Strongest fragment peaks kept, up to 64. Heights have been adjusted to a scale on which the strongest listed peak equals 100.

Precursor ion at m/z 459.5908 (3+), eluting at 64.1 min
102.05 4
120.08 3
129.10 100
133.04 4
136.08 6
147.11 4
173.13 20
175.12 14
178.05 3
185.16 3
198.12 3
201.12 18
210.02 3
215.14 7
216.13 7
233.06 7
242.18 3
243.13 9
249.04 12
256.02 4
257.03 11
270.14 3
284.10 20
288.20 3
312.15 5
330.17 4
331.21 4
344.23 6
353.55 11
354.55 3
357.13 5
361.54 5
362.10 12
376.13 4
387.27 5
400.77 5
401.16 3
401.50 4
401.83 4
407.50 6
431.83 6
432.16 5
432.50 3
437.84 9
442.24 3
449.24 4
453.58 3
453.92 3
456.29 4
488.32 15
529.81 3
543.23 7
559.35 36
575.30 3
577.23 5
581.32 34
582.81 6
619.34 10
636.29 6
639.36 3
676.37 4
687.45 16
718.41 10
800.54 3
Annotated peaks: 175.12: y1, 288.20: y2, 387.27: y3, 488.32: y4, 559.35: y5, 687.45: y6, 344.23: y6++, 800.54: y7, 400.77: y7++, 529.81: y9++, 581.32: y10++, 216.13: b2, 577.23: b5, 456.29: y8-H2O++, 198.12: b2-H2O, 453.58: precursor-H2O+++, 453.92: precursor-NH3+++, 362.10: int. CEE, 102.05: Imm-E
Best candidate: SKCEEIKATVIR (99%)
Modifications: none
Error: +0.9 ppm
Explained intensity: 33%
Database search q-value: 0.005
Observed mass: 1375.751 Da
Order not fixed by the main ion series: S1-K2

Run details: Organisms in this study: Homo sapiens and Mus musculus. The digest was prepared with trypsin. Acquisition was done on Q Exactive.